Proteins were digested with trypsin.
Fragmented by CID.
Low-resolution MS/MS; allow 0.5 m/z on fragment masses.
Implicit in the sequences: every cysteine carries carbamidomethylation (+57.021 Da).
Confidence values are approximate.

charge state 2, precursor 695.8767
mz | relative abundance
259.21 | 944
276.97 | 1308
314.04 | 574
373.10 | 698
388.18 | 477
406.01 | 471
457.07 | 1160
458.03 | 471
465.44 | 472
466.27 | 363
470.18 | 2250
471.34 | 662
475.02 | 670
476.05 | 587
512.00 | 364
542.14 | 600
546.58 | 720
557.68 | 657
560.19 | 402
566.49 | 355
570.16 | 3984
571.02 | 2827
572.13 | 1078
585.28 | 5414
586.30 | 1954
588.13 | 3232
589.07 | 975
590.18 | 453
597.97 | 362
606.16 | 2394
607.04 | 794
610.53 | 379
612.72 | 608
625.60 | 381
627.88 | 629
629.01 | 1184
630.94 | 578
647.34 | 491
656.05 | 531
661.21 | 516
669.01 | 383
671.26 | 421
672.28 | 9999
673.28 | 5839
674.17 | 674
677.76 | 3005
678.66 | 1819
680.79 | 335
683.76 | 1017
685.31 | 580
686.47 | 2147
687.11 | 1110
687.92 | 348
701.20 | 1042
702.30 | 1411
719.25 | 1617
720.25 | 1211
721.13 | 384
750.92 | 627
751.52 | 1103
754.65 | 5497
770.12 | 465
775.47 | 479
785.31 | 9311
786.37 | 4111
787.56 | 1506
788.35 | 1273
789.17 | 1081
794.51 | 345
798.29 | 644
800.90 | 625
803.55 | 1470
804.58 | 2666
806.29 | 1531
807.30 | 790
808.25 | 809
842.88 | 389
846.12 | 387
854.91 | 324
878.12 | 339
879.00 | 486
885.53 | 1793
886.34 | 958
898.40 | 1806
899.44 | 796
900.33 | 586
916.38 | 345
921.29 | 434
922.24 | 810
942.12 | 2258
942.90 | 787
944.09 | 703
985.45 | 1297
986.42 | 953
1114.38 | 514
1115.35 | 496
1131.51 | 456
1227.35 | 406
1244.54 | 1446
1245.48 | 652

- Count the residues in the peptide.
  Peptide length = 12 residues.

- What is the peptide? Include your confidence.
  EFESLLSDPLLK
Reliability: 0.99
Lower-ranked matches: none close

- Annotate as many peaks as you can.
  373.10 [y3] | 470.18 [y4] | 585.28 [y5] | 672.28 [y6] | 785.31 [y7] | 898.40 [y8] | 985.45 [y9] | 276.97 [b2] | 406.01 [b3] | 606.16 [b5] | 719.25 [b6] | 806.29 [b7] | 921.29 [b8] | 1131.51 [b10] | 1244.54 [b11] | 475.02 [b4-H2O] | 588.13 [b5-H2O] | 701.20 [b6-H2O] | 687.11 [precursor-H2O²⁺] | 471.34 [y4 iso1] | 586.30 [y5 iso1] | 589.07 [b5-H2O iso1] | 607.04 [b5 iso1] | 786.37 [y7 iso1] | 807.30 [b7 iso1] | 899.44 [y8 iso1] | 986.42 [y9 iso1] | 1245.48 [b11 iso1]

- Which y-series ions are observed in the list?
  y3, y4, y5, y6, y7, y8 and y9.